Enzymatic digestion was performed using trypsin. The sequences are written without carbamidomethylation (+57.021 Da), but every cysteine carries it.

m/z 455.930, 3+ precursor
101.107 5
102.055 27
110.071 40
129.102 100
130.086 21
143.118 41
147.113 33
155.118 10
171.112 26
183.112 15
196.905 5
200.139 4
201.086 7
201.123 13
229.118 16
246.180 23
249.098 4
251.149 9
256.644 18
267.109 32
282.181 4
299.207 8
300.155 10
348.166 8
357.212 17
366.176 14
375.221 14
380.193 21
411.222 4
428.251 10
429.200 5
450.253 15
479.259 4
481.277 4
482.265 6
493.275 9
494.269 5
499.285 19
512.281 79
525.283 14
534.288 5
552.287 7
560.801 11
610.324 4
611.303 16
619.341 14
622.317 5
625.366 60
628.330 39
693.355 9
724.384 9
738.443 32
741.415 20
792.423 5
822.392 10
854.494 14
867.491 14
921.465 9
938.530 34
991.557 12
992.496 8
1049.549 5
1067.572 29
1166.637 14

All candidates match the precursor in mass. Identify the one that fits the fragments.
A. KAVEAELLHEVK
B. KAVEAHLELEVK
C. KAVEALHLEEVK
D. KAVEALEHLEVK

A (KAVEAELLHEVK). Counting the matched b and y ions gives 22 for A, 15 for B, 15 for C and 17 for D.

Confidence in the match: 99%
Ion assignments: 147.11 is y1, 246.18 is y2, 375.22 is y3, 512.28 is y4, 256.64 is y4 2+, 625.37 is y5, 738.44 is y6, 867.49 is y7, 938.53 is y8, 1067.57 is y9, 534.29 is y9 2+, 1166.64 is y10, 619.34 is y11 2+, 200.14 is b2, 299.21 is b3, 428.25 is b4, 499.29 is b5, 628.33 is b6, 741.42 is b7, 854.49 is b8, 991.56 is b9, 560.80 is b10 2+, 129.10 is y1-H2O, 130.09 is y1-NH3, 357.21 is y3-H2O, 494.27 is y4-H2O, 1049.55 is y9-H2O, 525.28 is y9-H2O 2+, 183.11 is b2-NH3, 282.18 is b3-NH3, 411.22 is b4-NH3, 481.28 is b5-H2O, 482.27 is b5-NH3, 610.32 is b6-H2O, 611.30 is b6-NH3, 724.38 is b7-NH3, 552.29 is b10-NH3 2+, 101.11 is a1, 450.25 is prec-NH3 3+, 143.12 is internal AV-CO, 171.11 is internal AV, 201.09 is internal EA, 201.12 is internal VE-CO, 229.12 is internal VE, 249.10 is internal HE-H2O, 251.15 is internal LH, 267.11 is internal HE, 300.16 is internal AVE, 348.17 is internal HEV-H2O, 366.18 is internal HEV, 380.19 is internal LHE, 429.20 is internal VEAE, 479.26 is internal LHEV, 493.28 is internal ELLH, 102.06 is imm. E, 110.07 is imm. H